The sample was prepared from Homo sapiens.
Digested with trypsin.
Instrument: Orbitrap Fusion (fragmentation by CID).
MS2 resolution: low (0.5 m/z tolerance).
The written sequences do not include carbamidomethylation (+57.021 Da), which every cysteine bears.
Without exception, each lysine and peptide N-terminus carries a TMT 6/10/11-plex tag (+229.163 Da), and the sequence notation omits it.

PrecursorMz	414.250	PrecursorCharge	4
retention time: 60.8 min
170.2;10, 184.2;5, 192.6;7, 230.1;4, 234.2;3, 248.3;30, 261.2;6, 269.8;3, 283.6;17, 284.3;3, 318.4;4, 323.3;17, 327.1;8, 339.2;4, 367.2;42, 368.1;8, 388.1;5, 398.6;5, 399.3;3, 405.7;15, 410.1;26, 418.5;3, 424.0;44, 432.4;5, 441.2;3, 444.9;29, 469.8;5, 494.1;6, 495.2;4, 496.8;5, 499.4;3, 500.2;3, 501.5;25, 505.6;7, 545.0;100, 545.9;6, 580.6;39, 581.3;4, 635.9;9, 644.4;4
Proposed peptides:
  HQASINELKR, probability 0.99
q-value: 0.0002; From protein: Band 4.1-like protein 1 (EPB41L1, Q9H4G0); Organism: Homo sapiens; Order not shown by the fragments: N6-E7, L8-R10
Assignments:
170.2;10 = unknown, 184.2;5 = unknown, 192.6;7 = unknown, 230.1;4 = unknown, 234.2;3 = unknown, 248.3;30 = b2++, 261.2;6 = unknown, 269.8;3 = unknown, 283.6;17 = b3++, 284.3;3 = unknown, 318.4;4 = unknown, 323.3;17 = y3++, 327.1;8 = unknown, 339.2;4 = a1+, 367.2;42 = b1+, 368.1;8 = b1+ iso1, 388.1;5 = unknown, 398.6;5 = unknown, 399.3;3 = unknown, 405.7;15 = unknown, 410.1;26 = precursor-H2O++++, 418.5;3 = unknown, 424.0;44 = unknown, 432.4;5 = unknown, 441.2;3 = unknown, 444.9;29 = y5++, 469.8;5 = unknown, 494.1;6 = unknown, 495.2;4 = unknown, 496.8;5 = unknown, 499.4;3 = unknown, 500.2;3 = unknown, 501.5;25 = y6++, 505.6;7 = unknown, 545.0;100 = y7++, 545.9;6 = unknown, 580.6;39 = y8++, 581.3;4 = unknown, 635.9;9 = unknown, 644.4;4 = y9++